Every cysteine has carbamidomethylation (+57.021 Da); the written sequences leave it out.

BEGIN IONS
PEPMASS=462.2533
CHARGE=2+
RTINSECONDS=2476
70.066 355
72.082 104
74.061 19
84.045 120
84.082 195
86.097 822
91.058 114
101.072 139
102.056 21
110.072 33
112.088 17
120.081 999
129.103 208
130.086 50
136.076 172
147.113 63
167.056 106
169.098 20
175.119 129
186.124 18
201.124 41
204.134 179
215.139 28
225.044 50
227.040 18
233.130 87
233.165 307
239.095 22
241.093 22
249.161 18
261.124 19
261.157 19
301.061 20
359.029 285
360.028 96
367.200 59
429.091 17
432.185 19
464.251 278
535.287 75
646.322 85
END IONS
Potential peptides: {"FLQAPYGK": "very high"}
PTMs: none
Precursor mass error: +0.9 ppm
Explained intensity: 78%
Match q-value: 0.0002
Protein match: Steroid 5-alpha-reductase DET2 (DET2, Q38944)
Residues whose order the peaks leave open: F1-L2
Peak assignments: 147.113 [y1+], 204.134 [y2+], 367.200 [y3+], 464.251 [y4+], 535.287 [y5+], 261.157 [b2+], 129.103 [y1-H2O+], 130.086 [y1-NH3+], 186.124 [y2-H2O+], 646.322 [y6-NH3+], 233.165 [a2+], 169.098 [internal AP], 233.130 [internal PY-CO], 261.124 [internal PY], 70.066 [imm. P], 84.045 [imm. Q-NH3], 84.082 [imm. K-NH3], 86.097 [imm. L/I], 101.072 [imm. Q], 120.081 [imm. F], 136.076 [imm. Y]

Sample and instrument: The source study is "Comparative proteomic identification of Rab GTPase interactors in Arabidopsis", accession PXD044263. The sample analysed here came from Arabidopsis thaliana. The protease used was trypsin. MS/MS acquired on Q Exactive.